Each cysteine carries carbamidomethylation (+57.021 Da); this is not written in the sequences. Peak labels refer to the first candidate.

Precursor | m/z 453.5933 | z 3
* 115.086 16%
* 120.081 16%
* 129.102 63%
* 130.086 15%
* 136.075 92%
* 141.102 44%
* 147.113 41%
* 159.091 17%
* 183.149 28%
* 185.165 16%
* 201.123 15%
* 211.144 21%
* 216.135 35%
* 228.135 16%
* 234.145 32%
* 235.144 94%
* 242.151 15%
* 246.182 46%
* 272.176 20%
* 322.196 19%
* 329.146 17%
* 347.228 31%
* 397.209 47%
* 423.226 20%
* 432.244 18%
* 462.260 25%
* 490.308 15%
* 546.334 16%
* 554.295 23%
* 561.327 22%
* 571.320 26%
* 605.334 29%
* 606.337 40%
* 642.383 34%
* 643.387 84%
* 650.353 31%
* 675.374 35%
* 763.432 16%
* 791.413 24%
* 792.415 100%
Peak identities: y(1)-18 129.102 | y(1)-17 130.086 | y(1) 147.113 | b(2) 216.135 | y(2) 234.145 | int. NVD 329.146 | y(3) 347.228 | y(4) 462.260 | b(5)-17 554.295 | y(5) 561.327 | b(5) 571.320 | y(6) 675.374
Best hit: SKLQNLNVDLSK
Confidence: 99%
Other contenders: n/a
Precursor mass error: +1.1 ppm
Intensity explained: 28%
Bond coverage: 8 of 11
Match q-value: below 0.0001
Protein match: Coatomer subunit gamma (TGME49_273370, A0A125YNC3)
Observed mass: 1357.758 Da
Order taken from the database: S1-K2, L3-N5

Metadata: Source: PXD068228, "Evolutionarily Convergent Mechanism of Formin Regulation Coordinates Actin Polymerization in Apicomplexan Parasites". The material is from Toxoplasma gondii ME49. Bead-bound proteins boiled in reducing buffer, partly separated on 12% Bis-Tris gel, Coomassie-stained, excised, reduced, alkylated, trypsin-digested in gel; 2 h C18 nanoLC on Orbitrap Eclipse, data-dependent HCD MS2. Sample conditions: strain: ME49; extract: in-gel tryptic digest. Digestion of the proteins employed trypsin. The measurements were made on Orbitrap Eclipse.